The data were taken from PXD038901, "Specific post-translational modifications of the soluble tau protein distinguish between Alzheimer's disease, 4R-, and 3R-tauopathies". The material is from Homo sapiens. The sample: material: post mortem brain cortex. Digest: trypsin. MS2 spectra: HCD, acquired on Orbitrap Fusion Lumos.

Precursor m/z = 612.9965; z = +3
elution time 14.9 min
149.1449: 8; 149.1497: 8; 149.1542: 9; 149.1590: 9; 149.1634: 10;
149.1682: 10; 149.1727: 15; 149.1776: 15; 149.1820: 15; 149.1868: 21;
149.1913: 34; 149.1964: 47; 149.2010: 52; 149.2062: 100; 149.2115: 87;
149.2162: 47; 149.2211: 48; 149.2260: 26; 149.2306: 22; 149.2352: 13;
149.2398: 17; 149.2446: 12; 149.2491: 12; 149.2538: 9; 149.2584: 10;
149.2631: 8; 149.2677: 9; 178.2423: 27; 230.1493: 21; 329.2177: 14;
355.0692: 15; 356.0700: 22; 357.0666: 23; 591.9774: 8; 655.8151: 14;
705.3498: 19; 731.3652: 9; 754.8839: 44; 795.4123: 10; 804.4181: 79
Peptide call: TKVVVTMEHSAKGNAHK
Confidence: 90%
PTMs: none; Formula: C78H133N25O24S; Calculated monoisotopic mass: 1835.9676 Da; Matched intensity: 21%; Cleavages seen: 4 of 16; Source protein: Succinyl-CoA:3-ketoacid coenzyme A transferase 1, mitochondrial (OXCT1, P55809); Position in protein: 435-451; Order not shown by the fragments: T1-K2, T6-K17
Fragment annotation: b2 = 230.1493, b3 = 329.2177, y12++ = 655.8151, y13++ = 705.3498, y14++ = 754.8839, y8-NH3 = 795.4123, y15++ = 804.4181